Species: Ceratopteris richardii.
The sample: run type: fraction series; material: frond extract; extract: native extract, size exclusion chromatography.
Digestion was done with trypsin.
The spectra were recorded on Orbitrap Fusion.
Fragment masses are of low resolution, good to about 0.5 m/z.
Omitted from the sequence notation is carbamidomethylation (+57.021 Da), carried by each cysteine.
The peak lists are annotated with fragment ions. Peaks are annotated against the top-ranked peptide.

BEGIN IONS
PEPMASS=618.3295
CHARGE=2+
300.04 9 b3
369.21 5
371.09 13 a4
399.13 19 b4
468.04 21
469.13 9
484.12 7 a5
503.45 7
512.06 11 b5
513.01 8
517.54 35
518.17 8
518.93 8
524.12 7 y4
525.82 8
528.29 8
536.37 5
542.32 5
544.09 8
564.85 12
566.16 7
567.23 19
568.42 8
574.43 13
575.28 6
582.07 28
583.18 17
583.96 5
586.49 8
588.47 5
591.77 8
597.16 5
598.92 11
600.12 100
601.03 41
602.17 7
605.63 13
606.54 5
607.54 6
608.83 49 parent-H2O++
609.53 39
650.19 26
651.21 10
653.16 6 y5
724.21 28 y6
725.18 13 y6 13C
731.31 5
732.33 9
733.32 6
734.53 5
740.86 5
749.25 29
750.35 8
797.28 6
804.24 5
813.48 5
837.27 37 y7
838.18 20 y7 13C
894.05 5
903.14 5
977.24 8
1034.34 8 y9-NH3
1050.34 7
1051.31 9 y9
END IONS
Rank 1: SPDVIAEYTLK - 0.99
Chemical formula: C56H90N12O19
Calculated monoisotopic mass: 1234.6445 Da
Mass error: -0.1 ppm
Species: Ceratopteris richardii
Neutral mass: 1234.644 Da